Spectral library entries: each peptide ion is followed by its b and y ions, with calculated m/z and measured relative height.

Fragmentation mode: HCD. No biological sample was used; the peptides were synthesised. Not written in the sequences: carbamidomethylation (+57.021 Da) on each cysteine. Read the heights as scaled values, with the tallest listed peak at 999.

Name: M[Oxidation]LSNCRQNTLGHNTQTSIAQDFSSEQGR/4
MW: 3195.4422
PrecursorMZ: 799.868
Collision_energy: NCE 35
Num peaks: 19
175.119 359 y1
232.140 170 y2
261.127 270 b2
360.199 258 y3
489.242 131 y4
576.274 505 y5
646.298 93 b11^2+
663.306 999 y6
715.337 131 b19^3+
726.345 140 y20^3+
771.849 223 b13^2+
810.374 831 y7
822.372 205 b14^2+
886.402 209 b15^2+
925.401 771 y8
1020.435 86 b8
1053.460 286 y9
1124.497 240 y10
1234.567 215 b10

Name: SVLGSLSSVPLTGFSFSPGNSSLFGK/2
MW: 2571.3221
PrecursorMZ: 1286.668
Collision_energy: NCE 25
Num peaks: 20
204.134 96 y2
351.203 121 y3
444.245 81 b5
464.287 39 y4
557.329 112 b6
638.351 78 y6
644.361 139 b7
731.393 41 b8
830.462 158 b9
871.941 101 y17^2+
906.468 450 y9
993.500 220 y10
1137.076 77 y23^2+
1140.568 82 y11
1227.600 157 y12
1374.669 52 y13
1431.690 155 y14
1532.738 121 y15
1742.875 999 y17
1841.943 39 y18

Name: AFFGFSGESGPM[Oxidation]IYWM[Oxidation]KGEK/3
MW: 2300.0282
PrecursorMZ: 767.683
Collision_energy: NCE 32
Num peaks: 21
147.113 205 y1
219.113 999 b2
333.177 397 y3
366.181 115 b3
423.203 203 b4
461.272 251 y4
608.307 206 y5
657.815 160 y10^2+
686.325 187 y11^2+
729.841 195 y12^2+
794.387 363 y6
822.873 192 y14^2+
866.389 272 y15^2+
939.924 62 y16^2+
957.450 412 y7
968.434 180 y17^2+
1041.969 57 y18^2+
1070.534 95 y8
1314.622 55 y10
1371.644 96 y11
1458.676 80 y12

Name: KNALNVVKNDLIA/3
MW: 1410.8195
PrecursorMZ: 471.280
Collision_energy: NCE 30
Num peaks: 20
203.139 154 y2
243.145 48 b2
271.158 7 b5^2+
314.182 38 b3
320.692 12 b6^2+
427.266 96 b4
434.274 5 b8^2+
491.296 56 b9^2+
541.309 112 b5
548.809 999 b10^2+
585.348 18 y11^2+
605.351 492 b11^2+
640.378 227 b6
661.893 25 b12^2+
673.388 27 y6
739.446 361 b7
772.456 18 y7
867.541 59 b8
1096.611 16 b10
1209.695 10 b11

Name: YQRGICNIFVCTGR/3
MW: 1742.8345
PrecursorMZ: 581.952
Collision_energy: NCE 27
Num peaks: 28
175.119 12 y1
232.140 14 y2
247.113 18 y4^2+
292.129 7 b2
296.647 47 y5^2+
309.672 6 b5^2+
333.188 52 y3
370.181 63 y6^2+
389.687 12 b6^2+
426.723 10 y7^2+
446.708 172 b7^2+
448.230 26 b3
493.219 414 y4
503.250 160 b8^2+
505.252 9 b4
576.785 23 b9^2+
592.287 593 y5
618.336 72 b5
626.319 10 b10^2+
726.864 30 y12^2+
739.356 999 y6
778.366 57 b6
790.893 21 y13^2+
852.440 58 y7
892.409 350 b7
966.483 42 y8
1005.493 163 b8
1152.562 35 b9